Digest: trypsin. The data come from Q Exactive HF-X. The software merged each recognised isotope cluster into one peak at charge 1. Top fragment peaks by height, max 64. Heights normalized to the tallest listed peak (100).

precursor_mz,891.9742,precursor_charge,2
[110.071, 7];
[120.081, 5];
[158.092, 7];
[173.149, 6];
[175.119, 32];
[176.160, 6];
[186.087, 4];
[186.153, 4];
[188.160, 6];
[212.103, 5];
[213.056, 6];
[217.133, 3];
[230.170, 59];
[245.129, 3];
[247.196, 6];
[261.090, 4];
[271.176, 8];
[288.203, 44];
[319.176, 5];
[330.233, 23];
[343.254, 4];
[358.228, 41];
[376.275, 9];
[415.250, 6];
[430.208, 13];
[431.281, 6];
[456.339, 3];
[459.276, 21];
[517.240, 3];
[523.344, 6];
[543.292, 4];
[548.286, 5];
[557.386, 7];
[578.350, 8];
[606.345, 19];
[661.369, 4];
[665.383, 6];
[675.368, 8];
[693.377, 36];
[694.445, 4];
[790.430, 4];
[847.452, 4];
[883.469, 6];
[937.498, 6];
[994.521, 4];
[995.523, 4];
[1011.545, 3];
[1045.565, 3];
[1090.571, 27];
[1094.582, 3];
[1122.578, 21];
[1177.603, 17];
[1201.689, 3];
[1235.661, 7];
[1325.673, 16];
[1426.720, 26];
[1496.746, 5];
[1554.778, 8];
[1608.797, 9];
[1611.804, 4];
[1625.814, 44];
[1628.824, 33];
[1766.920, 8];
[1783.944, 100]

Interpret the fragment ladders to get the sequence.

Since the precursor at m/z 891.9742 has charge 2+, its neutral mass is 1781.934 Da.

y ions read from the C-terminal end; the starting point is water plus a proton (19.018):
y1 175.119: +156.101 = R
y2 288.203: +113.084 = L/I
y4 548.286: +260.083 = a gap (could be E + M, in either order)
y5 661.369: +113.083 = L/I
y 1090.571: +429.202 = residues not identified by this step
y 1177.603: +87.032 = S
MH+ minus the last y ion: 605.34 = residues not identified by this step

The b-ion series, read from the N-terminus, with a start of 1.007 (one proton):
b1 358.228: +357.221 = Q with the terminal +229.16
b2 459.276: +101.048 = T
b3 606.345: +147.069 = F
b4 693.377: +87.032 = S
b5 790.430: +97.053 = P
b6 937.498: +147.068 = F
b7 994.521: +57.023 = G
b8 1122.578: +128.057 = Q
b9 1235.661: +113.083 = L/I

Together the steps give [+229.1629]-QTFSPFGQL[260.083]LR, with each open stretch written as its mass. Leu and Ile weigh the same, so both are written L.

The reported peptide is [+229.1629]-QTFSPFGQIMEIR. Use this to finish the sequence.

260.083 = ME (calculated 260.083)
Whole peptide: calculated 1781.934 Da, measured 1781.934.

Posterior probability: 0.99
Fragment annotation: imm(F) at 120.081, y1-NH3 at 158.092, y1 at 175.119, internal GQ at 186.087, internal PF-CO at 217.133, tag ion at 230.170, internal PF at 245.129, internal ME at 261.090, y2-NH3 at 271.176, y2 at 288.203, a1 at 330.233, b1 at 358.228, internal PFGQ at 430.208, a2 at 431.281, b2 at 459.276, internal PFGQI at 543.292, y4 at 548.286, a3 at 578.350, b3 at 606.345, y5 at 661.369, a4 at 665.383, b4-H2O at 675.368, b4 at 693.377, b5 at 790.430, p-NH3^2+ at 883.469, b6 at 937.498, b7 at 994.521, b7 iso1 at 995.523, y9 at 1090.571, a8 at 1094.582, b8 at 1122.578, y10 at 1177.603, b9 at 1235.661